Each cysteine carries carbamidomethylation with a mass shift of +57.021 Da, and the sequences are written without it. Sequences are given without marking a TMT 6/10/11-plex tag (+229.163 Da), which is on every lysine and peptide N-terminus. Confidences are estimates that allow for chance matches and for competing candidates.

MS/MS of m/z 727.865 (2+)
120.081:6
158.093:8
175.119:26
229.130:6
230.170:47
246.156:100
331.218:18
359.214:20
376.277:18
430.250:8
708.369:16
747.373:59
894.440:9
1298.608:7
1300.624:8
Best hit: EATTDFTVDAR (almost certain, 99%)
Modifications: only the fixed ones
Molecular formula: C59[13C]4H100N15[15N]O23
Monoisotopic mass: 1453.7252 Da
Share of listed intensity explained: 91%
Bonds covered: 6 of 10
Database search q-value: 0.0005
Observed mass: 1453.715 Da
Matched peaks: 175.12 [y1], 246.16 [y2], 708.37 [y6], 359.21 [b1], 430.25 [b2], 747.37 [b5], 894.44 [b6], 158.09 [y1-NH3], 229.13 [y2-NH3], 331.22 [a1], 120.08 [imm. F], 230.17 [intact tag]

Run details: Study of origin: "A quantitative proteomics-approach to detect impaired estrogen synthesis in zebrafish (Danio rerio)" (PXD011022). Sampled organism(s): Danio rerio. Sample details: material: testis; time: 21 days exposure. For digestion, trypsin was used. The spectra were recorded on Q Exactive.